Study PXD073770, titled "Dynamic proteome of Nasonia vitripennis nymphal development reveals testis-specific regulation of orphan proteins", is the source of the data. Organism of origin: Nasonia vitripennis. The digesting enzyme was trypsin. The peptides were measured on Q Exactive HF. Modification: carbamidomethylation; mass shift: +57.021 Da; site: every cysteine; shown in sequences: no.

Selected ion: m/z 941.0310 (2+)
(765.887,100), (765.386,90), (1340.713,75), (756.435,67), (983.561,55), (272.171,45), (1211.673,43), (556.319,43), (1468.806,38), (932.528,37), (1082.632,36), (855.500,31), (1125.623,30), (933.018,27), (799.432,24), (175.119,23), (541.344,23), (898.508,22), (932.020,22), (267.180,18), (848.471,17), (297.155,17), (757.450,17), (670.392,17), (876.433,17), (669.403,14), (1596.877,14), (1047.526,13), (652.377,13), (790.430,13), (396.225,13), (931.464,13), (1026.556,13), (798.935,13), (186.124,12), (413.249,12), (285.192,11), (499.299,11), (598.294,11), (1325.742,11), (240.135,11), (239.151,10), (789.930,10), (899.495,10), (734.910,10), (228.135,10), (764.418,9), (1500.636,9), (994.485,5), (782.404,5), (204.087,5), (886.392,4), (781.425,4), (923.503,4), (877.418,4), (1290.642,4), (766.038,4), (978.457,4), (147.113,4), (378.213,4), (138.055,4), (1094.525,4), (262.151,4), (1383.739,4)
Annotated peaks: y1 +R = 175.12, y4 +PQV = 499.30, y5 +G = 556.32, y6 +L = 669.40, y7 +S = 756.44, y8 +V = 855.50, y9 +Q = 983.56, y10 +V = 1082.63, y11 +E = 1211.67, y12 +E = 1340.71, y13 +K = 1468.81, y13²⁺ = 734.91, y14 +Q = 1596.88, y14²⁺ = 798.94, y15²⁺ +V = 848.47, b2 +GK = 186.12, b3 +V = 285.19, b4 +Q = 413.25, b5 +K = 541.34, b6 +E = 670.39, b7 +E = 799.43, b8 +V = 898.51, b9 +Q = 1026.56, b10 +V = 1125.62, b12 +SL = 1325.74, y14-H2O²⁺ = 789.93, y14-NH3²⁺ = 790.43, b3-H2O = 267.18, b4-NH3 = 396.23, b6-H2O = 652.38, b7-H2O = 781.43, b7-NH3 = 782.40, precursor-H2O²⁺ = 932.02, int VQ = 228.14, precursor-H2O²⁺ 13C = 932.53
Sequences that fit:
1) GKVQKEEVQVSLGPQVR	99%
Elemental formula: C81H141N25O26; Precursor error: -0.3 ppm; Explained intensity: 64%; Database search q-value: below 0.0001; From protein: 40S ribosomal protein S14 (100118332, A0A7M7G7M3); Location: 6-22; Organism: Nasonia vitripennis; Neutral mass: 1880.047 Da; Residues the ladder does not order: G1-K2, P14-V16